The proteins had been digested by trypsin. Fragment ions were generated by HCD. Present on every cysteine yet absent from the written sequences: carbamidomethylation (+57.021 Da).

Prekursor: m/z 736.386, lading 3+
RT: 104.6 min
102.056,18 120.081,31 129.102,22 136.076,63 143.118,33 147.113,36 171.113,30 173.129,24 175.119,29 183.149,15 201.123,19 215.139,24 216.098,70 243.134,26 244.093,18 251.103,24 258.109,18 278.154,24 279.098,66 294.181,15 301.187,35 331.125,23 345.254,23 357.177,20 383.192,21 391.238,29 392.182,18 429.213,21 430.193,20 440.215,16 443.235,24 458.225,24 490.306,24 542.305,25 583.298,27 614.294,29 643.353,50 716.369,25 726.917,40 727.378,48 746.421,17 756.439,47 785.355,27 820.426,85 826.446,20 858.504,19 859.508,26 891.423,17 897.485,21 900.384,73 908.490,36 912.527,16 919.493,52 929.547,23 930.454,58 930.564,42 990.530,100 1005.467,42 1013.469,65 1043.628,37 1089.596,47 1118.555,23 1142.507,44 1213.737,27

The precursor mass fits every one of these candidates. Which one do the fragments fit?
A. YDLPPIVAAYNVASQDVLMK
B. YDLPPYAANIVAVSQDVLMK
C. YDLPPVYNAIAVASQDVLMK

Option B: YDLPPYAANIVAVSQDVLMK. Matches among the b and y ions: 9 for A, 14 for B and 9 for C.

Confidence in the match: very high, 99%
Matched peaks: 129.102 = y1-H2O | 136.076 = imm. Y | 147.113 = y1 | 251.103 = a2 | 278.154 = y2 | 279.098 = b2 | 331.125 = internal SQD | 391.238 = y3 | 392.182 = b3 | 429.213 = internal PPYA | 430.193 = internal VSQD | 490.306 = y4 | 614.294 = internal PPYAAN | 716.369 = y6-NH3 | 820.426 = y7 | 891.423 = b8 | 908.490 = y17++ | 919.493 = y8 | 990.530 = y9 | 1005.467 = b9 | 1089.596 = y10 | 1118.555 = b10